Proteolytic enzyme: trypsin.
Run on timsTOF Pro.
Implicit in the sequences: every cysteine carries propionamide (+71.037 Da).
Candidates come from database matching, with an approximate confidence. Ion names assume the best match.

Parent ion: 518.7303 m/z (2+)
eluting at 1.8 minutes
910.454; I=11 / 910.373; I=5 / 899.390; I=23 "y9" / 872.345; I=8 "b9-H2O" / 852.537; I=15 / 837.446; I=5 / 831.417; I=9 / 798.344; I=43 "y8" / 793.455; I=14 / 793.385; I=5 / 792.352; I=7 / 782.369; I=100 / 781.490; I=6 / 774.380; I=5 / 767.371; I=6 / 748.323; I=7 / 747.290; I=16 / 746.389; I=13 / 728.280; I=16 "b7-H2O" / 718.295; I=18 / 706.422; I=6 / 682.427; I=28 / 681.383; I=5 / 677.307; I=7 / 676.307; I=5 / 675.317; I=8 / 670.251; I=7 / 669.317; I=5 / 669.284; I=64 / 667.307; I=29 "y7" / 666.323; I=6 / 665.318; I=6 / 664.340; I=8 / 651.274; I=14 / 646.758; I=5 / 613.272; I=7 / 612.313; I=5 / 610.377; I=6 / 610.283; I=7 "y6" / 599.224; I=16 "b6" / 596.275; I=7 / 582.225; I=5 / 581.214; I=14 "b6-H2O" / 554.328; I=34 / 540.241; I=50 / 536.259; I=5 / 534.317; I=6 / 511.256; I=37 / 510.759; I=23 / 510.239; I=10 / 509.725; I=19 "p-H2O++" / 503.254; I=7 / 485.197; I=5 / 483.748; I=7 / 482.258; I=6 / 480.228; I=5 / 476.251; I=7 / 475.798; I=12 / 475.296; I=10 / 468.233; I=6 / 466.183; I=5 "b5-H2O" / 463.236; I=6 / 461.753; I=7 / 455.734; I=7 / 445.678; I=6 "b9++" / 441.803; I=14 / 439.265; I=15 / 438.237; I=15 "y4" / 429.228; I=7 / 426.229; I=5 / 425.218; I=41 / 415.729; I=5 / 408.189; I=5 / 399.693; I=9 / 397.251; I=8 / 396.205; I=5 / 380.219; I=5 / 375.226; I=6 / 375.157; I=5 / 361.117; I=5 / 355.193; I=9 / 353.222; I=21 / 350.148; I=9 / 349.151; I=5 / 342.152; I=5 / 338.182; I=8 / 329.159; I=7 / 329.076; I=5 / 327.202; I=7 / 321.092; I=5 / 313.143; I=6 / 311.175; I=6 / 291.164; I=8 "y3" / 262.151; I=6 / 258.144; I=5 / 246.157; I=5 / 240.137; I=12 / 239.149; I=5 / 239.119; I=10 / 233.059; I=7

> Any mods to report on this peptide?
No, there is none to report.

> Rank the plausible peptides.
HTMGGDFSGK
Conf.: near certain

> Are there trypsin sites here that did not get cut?
The peptide contains none.

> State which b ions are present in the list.
b6 and b9.

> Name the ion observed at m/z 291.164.
m/z 291.164 corresponds to y3, i.e. the last 3 residues (SGK), charge 1+.